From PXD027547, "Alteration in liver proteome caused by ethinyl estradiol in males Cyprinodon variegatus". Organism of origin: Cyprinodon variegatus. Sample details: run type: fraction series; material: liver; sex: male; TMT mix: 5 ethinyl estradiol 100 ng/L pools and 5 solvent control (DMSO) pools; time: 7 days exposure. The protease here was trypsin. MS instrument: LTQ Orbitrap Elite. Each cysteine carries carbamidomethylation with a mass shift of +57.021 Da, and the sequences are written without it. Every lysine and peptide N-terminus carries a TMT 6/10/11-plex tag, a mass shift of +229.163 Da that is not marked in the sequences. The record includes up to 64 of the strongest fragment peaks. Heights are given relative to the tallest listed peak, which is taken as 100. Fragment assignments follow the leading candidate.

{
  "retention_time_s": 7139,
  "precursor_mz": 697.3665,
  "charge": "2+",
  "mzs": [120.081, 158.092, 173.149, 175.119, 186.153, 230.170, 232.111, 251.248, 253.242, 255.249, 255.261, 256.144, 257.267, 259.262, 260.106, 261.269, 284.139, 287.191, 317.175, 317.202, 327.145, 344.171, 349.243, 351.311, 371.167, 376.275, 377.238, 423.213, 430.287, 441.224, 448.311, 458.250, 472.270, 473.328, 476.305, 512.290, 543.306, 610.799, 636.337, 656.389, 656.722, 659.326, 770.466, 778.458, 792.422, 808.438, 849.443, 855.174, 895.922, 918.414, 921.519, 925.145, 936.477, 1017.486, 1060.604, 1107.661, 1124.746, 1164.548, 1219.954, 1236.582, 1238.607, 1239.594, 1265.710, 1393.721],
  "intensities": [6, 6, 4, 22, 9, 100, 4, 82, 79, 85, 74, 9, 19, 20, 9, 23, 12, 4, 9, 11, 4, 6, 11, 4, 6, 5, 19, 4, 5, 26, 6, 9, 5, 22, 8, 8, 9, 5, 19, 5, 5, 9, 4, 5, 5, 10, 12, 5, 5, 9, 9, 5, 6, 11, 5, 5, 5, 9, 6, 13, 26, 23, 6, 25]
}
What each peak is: 175.119 is y(1), 458.250 is y(3), 659.326 is y(6), 918.414 is y(8), 1017.486 is y(9), 377.238 is b(1), 476.305 is b(2), 636.337 is b(3), 792.422 is b(5), 849.443 is b(6), 936.477 is b(7), 158.092 is y(1)-NH3, 344.171 is y(2)-NH3, 441.224 is y(3)-NH3, 349.243 is a(1), 448.311 is a(2), 1393.721 is precursor, 120.081 is immonium F, 230.170 is whole tag
Leading candidate: FVCVGGSPWR
Confidence: very high
Competing matches: none found
Modified residues: only the fixed ones
Molecular formula: C61[13C]4H97N16[15N]O15S
Protein's organism: Cyprinodon variegatus